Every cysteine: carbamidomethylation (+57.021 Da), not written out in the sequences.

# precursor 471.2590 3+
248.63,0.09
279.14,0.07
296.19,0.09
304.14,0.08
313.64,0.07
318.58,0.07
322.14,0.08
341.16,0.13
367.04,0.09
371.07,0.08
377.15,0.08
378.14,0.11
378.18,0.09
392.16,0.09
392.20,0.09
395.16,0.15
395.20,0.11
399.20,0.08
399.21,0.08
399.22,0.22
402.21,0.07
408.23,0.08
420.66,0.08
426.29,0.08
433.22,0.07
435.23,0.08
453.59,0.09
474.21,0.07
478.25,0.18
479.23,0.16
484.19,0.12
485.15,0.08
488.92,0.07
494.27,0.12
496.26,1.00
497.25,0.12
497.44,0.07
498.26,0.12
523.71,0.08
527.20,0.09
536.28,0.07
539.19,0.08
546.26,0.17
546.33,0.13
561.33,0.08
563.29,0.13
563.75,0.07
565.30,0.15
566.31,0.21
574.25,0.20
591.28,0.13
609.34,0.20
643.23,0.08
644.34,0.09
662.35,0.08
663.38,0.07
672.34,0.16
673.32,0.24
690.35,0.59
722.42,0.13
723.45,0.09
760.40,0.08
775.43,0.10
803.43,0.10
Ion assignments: y3 +SHR (399.21); y4 +P (496.26); y4^2 (248.63); y5 +L (609.34); y6 +L (722.42); b3 +QEH (395.16); b5 +PV (591.28); b6 +V (690.35); b7 +L (803.43); y4-H2O (478.25); y4-NH3 (479.23); b3-H2O (377.15); b3-NH3 (378.14); b4-H2O (474.21); b5-NH3 (574.25); b6-H2O (672.34); b6-NH3 (673.32); a5 (563.29); a6 (662.35); LPSH internal (435.23)
Candidate: QEHPVVLLPSHR
Reliability: 0.99
PTMs: none | Elemental formula: C63H102N20O17 | Calculated mass: 1410.7732 Da | Error: -12.7 ppm | Backbone bonds with an ion: 6 of 11 | Observed mass: 1410.755 Da | Residues whose order the peaks leave open: Q1-H3, P4-V5, S10-R12

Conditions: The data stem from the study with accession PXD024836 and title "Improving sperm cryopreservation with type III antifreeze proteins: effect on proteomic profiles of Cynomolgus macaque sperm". Sample conditions: organism: Macaca fascicularis; material: sperm. Proteins were cut into peptides with trypsin. Note that the instrument was timsTOF Pro.